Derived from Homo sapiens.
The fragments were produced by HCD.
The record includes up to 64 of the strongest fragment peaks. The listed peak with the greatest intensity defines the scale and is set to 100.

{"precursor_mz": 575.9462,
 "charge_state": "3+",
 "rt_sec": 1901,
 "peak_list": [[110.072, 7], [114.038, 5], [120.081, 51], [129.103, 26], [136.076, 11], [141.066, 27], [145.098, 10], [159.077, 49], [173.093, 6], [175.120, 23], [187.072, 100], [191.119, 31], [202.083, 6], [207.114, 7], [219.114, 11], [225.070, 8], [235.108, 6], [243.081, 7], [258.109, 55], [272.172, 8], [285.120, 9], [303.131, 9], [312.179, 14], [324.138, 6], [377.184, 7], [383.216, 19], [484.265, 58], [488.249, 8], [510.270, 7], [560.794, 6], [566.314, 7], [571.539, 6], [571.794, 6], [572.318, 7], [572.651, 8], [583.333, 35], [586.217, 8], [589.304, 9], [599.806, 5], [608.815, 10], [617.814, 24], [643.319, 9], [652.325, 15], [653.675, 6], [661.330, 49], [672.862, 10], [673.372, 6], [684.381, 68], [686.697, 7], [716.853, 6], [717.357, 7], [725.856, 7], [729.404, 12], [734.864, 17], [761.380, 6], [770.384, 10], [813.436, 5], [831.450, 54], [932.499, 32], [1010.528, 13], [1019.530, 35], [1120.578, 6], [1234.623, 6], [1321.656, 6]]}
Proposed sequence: GEAFSGGTSTFTVTAHR, 99%
PTMs: none
Theoretical neutral mass: 1724.8118 Da
Explained intensity: 78%
Source protein: Transmembrane protein 25 (TMEM25, Q86YD3)
Protein's organism: Homo sapiens
Measured neutral mass: 1724.817 Da
Fragment annotation: [(110.072, "imm H"), (120.081, "imm F"), (145.098, "int TA-28"), (159.077, "a2"), (173.093, "int TA"), (175.120, "y1"), (187.072, "b2"), (191.119, "int AF-28"), (202.083, "int SGG"), (207.114, "int FS-28"), (219.114, "int AF"), (235.108, "int FS"), (258.109, "b3"), (303.131, "int SGGT"), (312.179, "y2"), (383.216, "y3"), (484.265, "y4"), (510.270, "y9(2+)"), (560.794, "y10(2+)"), (583.333, "y5"), (589.304, "y11(2+)"), (608.815, "y12-18(2+)"), (617.814, "y12(2+)"), (652.325, "y13-18(2+)"), (661.330, "y13(2+)"), (684.381, "y6"), (725.856, "y14-18(2+)"), (734.864, "y14(2+)"), (761.380, "y15-18(2+)"), (770.384, "y15(2+)"), (813.436, "y7-18"), (831.450, "y7"), (932.499, "y8"), (1019.530, "y9"), (1120.578, "y10"), (1234.623, "y12"), (1321.656, "y13")]